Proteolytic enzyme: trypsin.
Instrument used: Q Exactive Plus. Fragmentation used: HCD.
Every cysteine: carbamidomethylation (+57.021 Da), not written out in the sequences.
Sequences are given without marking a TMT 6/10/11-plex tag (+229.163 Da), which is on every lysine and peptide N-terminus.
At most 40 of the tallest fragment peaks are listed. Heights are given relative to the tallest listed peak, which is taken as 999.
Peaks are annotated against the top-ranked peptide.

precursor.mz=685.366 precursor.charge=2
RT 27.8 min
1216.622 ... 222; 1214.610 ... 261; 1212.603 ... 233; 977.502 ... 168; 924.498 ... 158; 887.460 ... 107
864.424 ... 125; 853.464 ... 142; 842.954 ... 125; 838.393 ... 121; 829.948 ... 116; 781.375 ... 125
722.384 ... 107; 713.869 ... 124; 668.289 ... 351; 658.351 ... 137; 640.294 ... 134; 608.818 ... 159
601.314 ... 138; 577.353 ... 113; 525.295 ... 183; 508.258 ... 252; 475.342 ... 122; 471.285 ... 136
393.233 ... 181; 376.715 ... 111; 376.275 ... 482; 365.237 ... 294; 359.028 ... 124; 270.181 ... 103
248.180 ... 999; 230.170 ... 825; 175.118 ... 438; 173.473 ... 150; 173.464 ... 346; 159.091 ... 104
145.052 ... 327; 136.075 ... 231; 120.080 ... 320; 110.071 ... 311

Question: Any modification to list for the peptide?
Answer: The answer is no.

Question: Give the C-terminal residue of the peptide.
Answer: Arginine, written R.

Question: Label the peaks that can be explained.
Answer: imm(F) = 120.080; imm(Y) = 136.075; y1 = 175.118; cleaved tag = 230.170; a1 = 365.237; b1 = 393.233; b3 = 577.353; b5 = 853.464; y8 = 864.424; b6 = 924.498; y9 = 977.502

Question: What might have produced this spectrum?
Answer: {"YLAEFAVGDR": 0.99}

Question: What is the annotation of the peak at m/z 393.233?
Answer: What appears at m/z 393.233 is b1, namely the first residue (Y), charge 1+.

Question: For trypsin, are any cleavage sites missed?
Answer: Missed cleavages: none.

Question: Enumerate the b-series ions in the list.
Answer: b1, b3, b5 and b6.